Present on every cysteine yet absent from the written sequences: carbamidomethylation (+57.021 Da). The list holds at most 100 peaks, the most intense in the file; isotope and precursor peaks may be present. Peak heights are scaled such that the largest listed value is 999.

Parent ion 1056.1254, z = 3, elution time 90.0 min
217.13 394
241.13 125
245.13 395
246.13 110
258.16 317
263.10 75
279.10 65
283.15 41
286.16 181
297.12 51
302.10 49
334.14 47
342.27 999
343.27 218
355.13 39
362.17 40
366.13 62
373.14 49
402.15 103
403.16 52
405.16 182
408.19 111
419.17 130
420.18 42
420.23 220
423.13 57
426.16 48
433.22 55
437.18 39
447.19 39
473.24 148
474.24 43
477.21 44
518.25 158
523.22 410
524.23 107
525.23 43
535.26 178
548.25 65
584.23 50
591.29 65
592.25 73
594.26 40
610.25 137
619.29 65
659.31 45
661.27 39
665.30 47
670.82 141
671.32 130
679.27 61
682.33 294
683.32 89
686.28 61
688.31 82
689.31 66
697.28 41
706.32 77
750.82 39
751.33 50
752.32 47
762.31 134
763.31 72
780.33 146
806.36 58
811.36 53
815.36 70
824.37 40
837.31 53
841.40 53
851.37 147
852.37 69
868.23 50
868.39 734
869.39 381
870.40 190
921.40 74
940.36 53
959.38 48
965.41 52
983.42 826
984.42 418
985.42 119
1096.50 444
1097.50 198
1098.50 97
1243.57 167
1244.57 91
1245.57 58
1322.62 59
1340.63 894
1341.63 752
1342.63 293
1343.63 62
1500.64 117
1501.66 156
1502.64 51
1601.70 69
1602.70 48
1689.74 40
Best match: WVFDASYPFYDSSTCPFIDGEFDCLK
Conf.: almost certain
PTMs: only the fixed ones | Formula: C147H196N30O45S2 | Precursor error: +4.1 ppm | Explained intensity: 75% | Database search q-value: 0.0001 | Neutral mass: 3165.354 Da | Order not fixed by the main ion series: W1-V2, Y7-S13, C24-K26
Fragment ions:
- 1340.63: y11
- 983.42: y8
- 1341.63: y11 isotope
- 868.39: y7
- 1096.50: y9
- 984.42: y8 isotope
- 523.22: internal-PFYD
- 245.13: internal-PF
- 217.13: internal-PF-CO
- 869.39: y7 isotope
- 258.16: a2
- 682.33: y5
- 1342.63: y11 2nd isotope
- 420.23: y3
- 1097.50: y9 isotope
- 870.40: y7 2nd isotope
- 405.16: internal-CPF
- 286.16: b2
- 535.26: y4
- 1243.57: y10
- 518.25: internal-CPFI
- 473.24: internal-PFID
- 851.37: b7-H2O
- 670.82: y11++
- 610.25: internal-PFYDS
- 671.32: y11++ isotope
- 985.42: y8 2nd isotope
- 1500.64: y12
- 408.19: internal-YPF
- 524.23: internal-PFYD isotope
- 1098.50: y9 2nd isotope
- 1244.57: y10 isotope
- 688.31: b6-H2O
- 706.32: b6
- 263.10: internal-FD
- 1601.70: y13
- 852.37: b7-H2O isotope
- 689.31: b6-H2O isotope
- 548.25: b4
- 279.10: internal-YD
- 619.29: b5
- 591.29: a5
- 366.13: internal-YDS
- 1343.63: y11 3rd isotope
- 1322.62: y11-H2O
- 1245.57: y10 2nd isotope
- 423.13: internal-FDC
- 433.22: b3
- 811.36: y6
- 965.41: y8-H2O
- 751.33: y12++ isotope
- 302.10: internal-DGE
- 426.16: internal-FYD
- 1602.70: y13 isotope
- 334.14: internal-FDA
- 665.30: y5-NH3
- 659.31: internal-PFIDGE
- 474.24: internal-PFID isotope
- 525.23: internal-PFYD 2nd isotope
- 697.28: internal-PFYDSS
- 362.17: internal-VFD
- 750.82: y12++

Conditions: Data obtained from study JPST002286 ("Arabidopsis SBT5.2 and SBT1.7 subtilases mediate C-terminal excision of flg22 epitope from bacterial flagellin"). Apoplastic fluid or o-chlorophenol-extracted culture medium proteins (or gel pieces) reduced with TCEP, alkylated, Lys-C/trypsin digested, C18 desalted; flagellin digests extracted without trypsin. Nano-LC C18, Q Exactive DDA, HCD top10. Sample conditions: organism: Arabidopsis thaliana; strain: Columbia; material: submerged culture medium; genotype: wild type; medium: B5 liquid medium with 1% sucrose; extract: Lys-C/trypsin digest. Peptides were generated by digestion with trypsin. The instrument in this experiment was Q Exactive; ions were fragmented by HCD.